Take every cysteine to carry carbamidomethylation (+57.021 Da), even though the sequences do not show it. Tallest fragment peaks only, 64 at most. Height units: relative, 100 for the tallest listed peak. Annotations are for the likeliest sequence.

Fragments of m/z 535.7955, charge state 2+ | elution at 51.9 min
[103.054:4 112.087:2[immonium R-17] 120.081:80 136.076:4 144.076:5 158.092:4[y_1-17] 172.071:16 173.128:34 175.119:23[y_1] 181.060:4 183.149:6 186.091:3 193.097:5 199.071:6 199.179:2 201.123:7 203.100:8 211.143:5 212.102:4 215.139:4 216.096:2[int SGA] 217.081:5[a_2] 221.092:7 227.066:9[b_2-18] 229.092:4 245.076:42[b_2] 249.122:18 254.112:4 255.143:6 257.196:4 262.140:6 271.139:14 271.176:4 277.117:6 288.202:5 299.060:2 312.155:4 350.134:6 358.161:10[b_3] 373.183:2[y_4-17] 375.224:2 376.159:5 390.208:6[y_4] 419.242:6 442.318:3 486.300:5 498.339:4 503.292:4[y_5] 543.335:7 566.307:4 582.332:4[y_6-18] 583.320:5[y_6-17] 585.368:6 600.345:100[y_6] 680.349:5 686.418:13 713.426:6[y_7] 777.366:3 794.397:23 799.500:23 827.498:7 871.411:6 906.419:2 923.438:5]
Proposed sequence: EDLIPLSGAR
Confidence: high, 99%
Modifications: none
Calculated mass: 1069.5768 Da
Precursor mass error: -0.3 ppm
Explained intensity: 35%
Bond coverage: 6 of 9
Order taken from the database: E1-D2, S7-A9
Probably co-isolated: FENNFMLR/2 at m/z 535.76, with b_2 = 277.117, y_2 = 288.202, y_3 = 419.242, y_4 = 566.307, y_5 = 680.349, y_6 = 794.397, y_7 = 923.438

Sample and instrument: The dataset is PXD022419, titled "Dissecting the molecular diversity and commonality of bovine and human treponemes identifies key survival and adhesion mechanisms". Sample details: material: cell pellet. The digest was prepared with trypsin. Spectrometer: Q Exactive.